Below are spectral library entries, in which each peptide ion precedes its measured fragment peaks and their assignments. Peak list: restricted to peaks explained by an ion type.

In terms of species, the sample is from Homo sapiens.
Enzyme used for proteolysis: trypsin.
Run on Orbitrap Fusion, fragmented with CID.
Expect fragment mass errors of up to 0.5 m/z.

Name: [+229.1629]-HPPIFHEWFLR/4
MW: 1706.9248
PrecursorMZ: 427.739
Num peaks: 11
175.20 5 y1
288.38 8 y2
363.43 16 b7+++
367.42 50 b1
411.58 20 b5++
415.88 13 y9+++
435.27 11 y3
448.11 100 y10+++
480.10 17 b6++
621.29 9 y4
622.93 21 y9++
Estimated probability: 99%